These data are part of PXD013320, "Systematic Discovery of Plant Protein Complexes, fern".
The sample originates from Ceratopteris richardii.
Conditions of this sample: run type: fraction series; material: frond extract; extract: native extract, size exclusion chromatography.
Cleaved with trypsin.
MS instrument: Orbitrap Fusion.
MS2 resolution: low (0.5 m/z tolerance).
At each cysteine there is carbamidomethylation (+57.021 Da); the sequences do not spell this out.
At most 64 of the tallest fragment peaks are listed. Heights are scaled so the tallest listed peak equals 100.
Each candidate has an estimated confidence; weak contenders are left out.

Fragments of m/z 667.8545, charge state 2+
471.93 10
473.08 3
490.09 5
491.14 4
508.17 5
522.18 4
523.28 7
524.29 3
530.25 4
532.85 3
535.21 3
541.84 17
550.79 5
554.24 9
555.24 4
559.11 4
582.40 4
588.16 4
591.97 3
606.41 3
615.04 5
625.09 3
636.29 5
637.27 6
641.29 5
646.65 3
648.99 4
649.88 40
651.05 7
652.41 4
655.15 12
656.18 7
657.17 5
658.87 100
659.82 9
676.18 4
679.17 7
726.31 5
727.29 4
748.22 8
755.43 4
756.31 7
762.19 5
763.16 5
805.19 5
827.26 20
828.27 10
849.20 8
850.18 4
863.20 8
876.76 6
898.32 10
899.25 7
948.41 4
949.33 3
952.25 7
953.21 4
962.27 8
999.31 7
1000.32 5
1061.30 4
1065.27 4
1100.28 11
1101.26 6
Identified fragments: 554.24 y4; 625.09 y5 +A; 726.31 y6 +T; 827.26 y7 +T; 898.32 y8 +A; 999.31 y9 +T; 1100.28 y10 +T; 508.17 b5; 541.84 y10-H2O^2; 490.09 b5-H2O; 763.16 b8-H2O; 658.87 p-H2O^2; 555.24 y4 isotope; 828.27 y7 isotope; 899.25 y8 isotope; 1000.32 y9 isotope; 1101.26 y10 isotope
Peptide: YATTATTAFLFK, 99%
Chemical formula: C64H95N13O18
Calculated monoisotopic mass: 1333.6918 Da
Intensity explained: 45%
From protein: aspartyl aminopeptidase (KP509_02G090200, A0A8T2V8I4)
Residues: 464-475
Order taken from the database: Y1-A2, F9-K12